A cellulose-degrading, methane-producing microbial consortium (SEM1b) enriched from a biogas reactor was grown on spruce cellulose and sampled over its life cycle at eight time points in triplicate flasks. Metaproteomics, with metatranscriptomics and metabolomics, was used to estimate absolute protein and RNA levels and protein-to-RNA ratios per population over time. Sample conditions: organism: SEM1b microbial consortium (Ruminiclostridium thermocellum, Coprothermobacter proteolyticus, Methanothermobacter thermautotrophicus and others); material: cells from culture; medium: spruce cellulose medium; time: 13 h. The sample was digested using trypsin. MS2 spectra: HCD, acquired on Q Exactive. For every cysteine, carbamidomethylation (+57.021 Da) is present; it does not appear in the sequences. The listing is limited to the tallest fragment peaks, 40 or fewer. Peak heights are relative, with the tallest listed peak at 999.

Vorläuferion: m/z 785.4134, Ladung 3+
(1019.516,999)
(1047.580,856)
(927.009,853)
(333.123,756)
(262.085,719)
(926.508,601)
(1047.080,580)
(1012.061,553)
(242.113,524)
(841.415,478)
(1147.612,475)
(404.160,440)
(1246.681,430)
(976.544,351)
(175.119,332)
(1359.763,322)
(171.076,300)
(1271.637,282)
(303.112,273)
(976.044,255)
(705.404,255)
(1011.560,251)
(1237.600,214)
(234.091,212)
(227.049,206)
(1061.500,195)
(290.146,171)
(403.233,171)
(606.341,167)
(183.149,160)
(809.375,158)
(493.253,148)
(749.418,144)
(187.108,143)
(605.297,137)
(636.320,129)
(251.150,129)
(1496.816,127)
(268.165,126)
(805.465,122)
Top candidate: TCAAVGANLHLVKPLGFSVEDR, very strong, 99%
Formula: C103H168N30O31S; Calculated mass: 2353.2213 Da; Backbone bonds with an ion: 12 of 21; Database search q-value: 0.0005; From protein: Putative tRNA (cytidine(34)-2'-O)-methyltransferase (Cthe_0127, A3DBN9); Residues: 22-43; Taxon: Acetivibrio thermocellus; Residues whose order the peaks leave open: T1-C2, G6-L9, P14-L15, G16-E20
Peak assignments: 175.119 [y1+], 187.108 [internal-SV], 234.091 [a2+], 251.150 [internal-LH], 262.085 [b2+], 268.165 [internal-PLG], 290.146 [y2+], 303.112 [internal-CAA], 333.123 [b3+], 404.160 [b4+], 809.375 [y7+], 926.508 [y17++], 927.009 [y17++ isotope], 976.044 [y18++], 976.544 [y18++ isotope], 1011.560 [y19++], 1012.061 [y19++ isotope], 1019.516 [y9+], 1047.080 [y20++], 1047.580 [y20++ isotope], 1147.612 [y10+], 1246.681 [y11+], 1359.763 [y12+], 1496.816 [y13+]